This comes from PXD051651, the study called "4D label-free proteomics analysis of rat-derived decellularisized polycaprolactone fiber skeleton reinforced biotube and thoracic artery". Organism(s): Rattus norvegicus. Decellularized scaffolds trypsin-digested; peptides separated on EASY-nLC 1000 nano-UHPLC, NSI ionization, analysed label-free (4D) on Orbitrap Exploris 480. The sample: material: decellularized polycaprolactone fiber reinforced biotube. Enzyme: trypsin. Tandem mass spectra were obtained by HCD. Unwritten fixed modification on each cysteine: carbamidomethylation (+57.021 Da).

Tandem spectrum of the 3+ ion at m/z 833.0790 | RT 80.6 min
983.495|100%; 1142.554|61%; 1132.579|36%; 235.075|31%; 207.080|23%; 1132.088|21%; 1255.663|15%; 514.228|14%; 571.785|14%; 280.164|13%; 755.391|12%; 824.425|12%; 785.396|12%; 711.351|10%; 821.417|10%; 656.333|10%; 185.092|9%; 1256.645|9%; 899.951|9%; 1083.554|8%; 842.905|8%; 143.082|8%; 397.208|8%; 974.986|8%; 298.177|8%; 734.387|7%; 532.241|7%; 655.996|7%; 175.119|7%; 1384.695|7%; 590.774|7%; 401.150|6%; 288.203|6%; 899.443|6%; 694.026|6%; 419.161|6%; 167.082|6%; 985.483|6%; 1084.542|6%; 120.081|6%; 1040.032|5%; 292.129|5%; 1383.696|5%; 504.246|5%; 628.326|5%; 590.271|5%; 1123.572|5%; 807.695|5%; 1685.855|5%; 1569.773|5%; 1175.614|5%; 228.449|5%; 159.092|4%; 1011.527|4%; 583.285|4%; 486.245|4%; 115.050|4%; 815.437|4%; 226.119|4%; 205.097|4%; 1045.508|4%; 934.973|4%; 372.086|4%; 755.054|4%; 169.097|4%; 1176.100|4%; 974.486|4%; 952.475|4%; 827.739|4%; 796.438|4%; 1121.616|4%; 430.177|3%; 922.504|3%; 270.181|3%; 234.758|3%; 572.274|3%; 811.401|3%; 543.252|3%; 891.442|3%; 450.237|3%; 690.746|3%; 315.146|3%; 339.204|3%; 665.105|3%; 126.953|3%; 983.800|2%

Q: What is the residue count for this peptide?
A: It has 22 residues.

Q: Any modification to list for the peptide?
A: Yes; oxidation on M1.

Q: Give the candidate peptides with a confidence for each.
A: M[+15.9949]SPSLPALDWQLPSHSGPYELR
Est. probability: 99%

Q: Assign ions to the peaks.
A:
- y1, 175.119
- y2, 288.203
- y6, 734.387
- y7, 821.417
- y9, 1045.508
- y10, 1142.554
- y10++, 571.785
- y11, 1255.663
- y11++, 628.326
- y12, 1383.696
- y13, 1569.773
- y13++, 785.396
- y14++, 842.905
- y15++, 899.443
- y16++, 934.973
- y17++, 983.495
- y18++, 1040.032
- y19++, 1083.554
- y20++, 1132.088
- y20+++, 755.054
- y21++, 1175.614
- b2, 235.075
- b4, 419.161
- b5, 532.241
- y17-H2O++, 974.486
- y17-NH3++, 974.986
- y20-NH3++, 1123.572
- b4-H2O, 401.150
- b5-H2O, 514.228
- a2, 207.080
- a5, 504.246
- int. SP-H2O, 167.082
- int. PA, 169.097
- int. SP, 185.092
- int. PSL-H2O, 280.164
- int. PSL, 298.177
- int. WQ, 315.146
- int. QLP, 339.204
- int. PALD, 397.208
- int. PALDW, 583.285
- int. PALDWQ, 711.351
- W immonium, 159.092
- y15++ iso1, 899.951
- y12 iso1, 1384.695